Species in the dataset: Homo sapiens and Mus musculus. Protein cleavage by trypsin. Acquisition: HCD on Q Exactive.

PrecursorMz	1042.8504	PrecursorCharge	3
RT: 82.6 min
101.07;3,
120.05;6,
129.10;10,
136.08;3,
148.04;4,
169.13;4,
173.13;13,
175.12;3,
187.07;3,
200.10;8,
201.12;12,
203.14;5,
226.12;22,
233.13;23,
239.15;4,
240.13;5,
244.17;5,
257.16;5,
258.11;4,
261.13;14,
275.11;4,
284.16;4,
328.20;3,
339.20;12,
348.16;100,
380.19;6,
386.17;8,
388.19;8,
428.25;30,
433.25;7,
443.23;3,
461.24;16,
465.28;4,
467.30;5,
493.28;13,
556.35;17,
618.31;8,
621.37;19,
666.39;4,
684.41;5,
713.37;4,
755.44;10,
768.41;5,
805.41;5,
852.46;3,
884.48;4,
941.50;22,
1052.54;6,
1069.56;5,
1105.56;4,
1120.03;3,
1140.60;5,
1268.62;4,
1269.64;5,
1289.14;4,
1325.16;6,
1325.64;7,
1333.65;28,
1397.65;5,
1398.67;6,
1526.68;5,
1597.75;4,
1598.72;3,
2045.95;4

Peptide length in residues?
28 amino acid residues.

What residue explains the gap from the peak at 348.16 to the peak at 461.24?
Here the gap is 113.08, a match for leucine or isoleucine (L/I) with its residue mass of 113.08.

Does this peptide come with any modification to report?
Yes. Reportable: oxidation on M3.

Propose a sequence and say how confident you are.
- TVM[Oxidation]IPGPQLKPEEEYEEAQGEAQKPQLA 0.99

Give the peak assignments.
203.14 y2 +LA; 428.25 y4 +PQ; 556.35 y5 +K; 684.41 y6 +Q; 755.44 y7 +A; 884.48 y8 +E; 941.50 y9 +G; 1069.56 y10 +Q; 1140.60 y11 +A; 1269.64 y12 +E; 1398.67 y13 +E; 2045.95 y18; 1333.65 y24++; 201.12 b2 +TV; 348.16 b3 +M[Oxidation]; 461.24 b4 +I; 1052.54 y10-NH3; 1325.16 y24-NH3++; 284.16 b3-CH4SO; 443.23 b4-H2O; 173.13 a2; 433.25 a4; 187.07 GE internal; 200.10 AQ internal; 226.12 PQ internal; 233.13 M[Oxidation]I-CO internal; 257.16 QK internal; 258.11 GEA internal; 261.13 M[Oxidation]I internal; 328.20 AQK internal; 339.20 PQL internal; 380.19 PGPQ internal; 386.17 EAQG internal; 467.30 PQLK internal; 493.28 PGPQL internal; 621.37 PGPQLK internal; 101.07 imm(Q); 136.08 imm(Y)

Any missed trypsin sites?
None were missed.

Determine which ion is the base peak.
m/z 348.16 represents b3, namely the first 3 residues (TVM), charge 1+.